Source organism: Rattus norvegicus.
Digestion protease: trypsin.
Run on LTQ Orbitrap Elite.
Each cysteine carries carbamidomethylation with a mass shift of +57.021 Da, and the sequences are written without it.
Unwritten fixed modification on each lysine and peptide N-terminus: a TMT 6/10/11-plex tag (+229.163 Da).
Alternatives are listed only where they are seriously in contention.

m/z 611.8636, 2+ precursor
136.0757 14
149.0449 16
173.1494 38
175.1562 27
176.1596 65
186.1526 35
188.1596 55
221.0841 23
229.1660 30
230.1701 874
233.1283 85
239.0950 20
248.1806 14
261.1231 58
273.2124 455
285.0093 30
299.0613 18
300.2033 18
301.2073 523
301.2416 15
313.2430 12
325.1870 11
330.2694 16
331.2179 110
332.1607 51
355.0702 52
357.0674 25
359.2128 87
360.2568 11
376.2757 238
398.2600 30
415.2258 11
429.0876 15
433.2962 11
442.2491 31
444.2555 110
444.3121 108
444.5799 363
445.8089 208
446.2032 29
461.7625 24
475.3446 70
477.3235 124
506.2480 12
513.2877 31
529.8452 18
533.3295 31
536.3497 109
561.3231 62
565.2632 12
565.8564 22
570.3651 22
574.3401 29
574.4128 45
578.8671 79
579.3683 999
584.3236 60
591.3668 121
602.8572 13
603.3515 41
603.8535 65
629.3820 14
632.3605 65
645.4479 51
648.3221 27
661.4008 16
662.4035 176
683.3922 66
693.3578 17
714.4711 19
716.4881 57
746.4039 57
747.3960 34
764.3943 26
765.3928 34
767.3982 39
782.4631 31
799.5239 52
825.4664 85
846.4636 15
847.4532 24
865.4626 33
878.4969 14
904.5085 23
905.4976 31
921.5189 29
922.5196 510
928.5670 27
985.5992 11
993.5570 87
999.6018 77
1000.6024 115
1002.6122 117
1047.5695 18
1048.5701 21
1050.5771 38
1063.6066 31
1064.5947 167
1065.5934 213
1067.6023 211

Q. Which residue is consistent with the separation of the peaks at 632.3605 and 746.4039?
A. Taking the difference yields 114.0434, in agreement with asparagine (N), residue mass 114.0429.

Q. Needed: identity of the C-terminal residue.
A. K, lysine.

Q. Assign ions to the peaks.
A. 136.0757 = imm(Y), 230.1701 = tag ion, 273.2124 = a(1), 301.2073 = b(1), 332.1607 = int(PYA), 376.2757 = y(1), 398.2600 = b(2), 446.2032 = int(PYAN), 461.7625 = y(6)++, 477.3235 = y(2), 533.3295 = a(3), 561.3231 = b(3), 574.3401 = y(3)-NH3, 591.3668 = y(3), 602.8572 = p-H2O++, 603.3515 = p-NH3++, 632.3605 = b(4), 662.4035 = y(4), 746.4039 = b(5), 825.4664 = y(5), 847.4532 = b(6), 904.5085 = y(6)-H2O, 905.4976 = y(6)-NH3, 922.5196 = y(6)

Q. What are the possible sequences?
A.
1) APYANTK (almost certain)

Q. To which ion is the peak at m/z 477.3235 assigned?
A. The peak at m/z 477.3235 is the ion y(2), which here means the last 2 residues (TK), charge 1+.

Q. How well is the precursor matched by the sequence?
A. Theoretical m/z = 611.8634, thus error = +0.3 ppm.

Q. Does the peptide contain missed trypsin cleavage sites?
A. There are none.

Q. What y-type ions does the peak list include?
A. y1, y2, y3, y4, y5 and y6.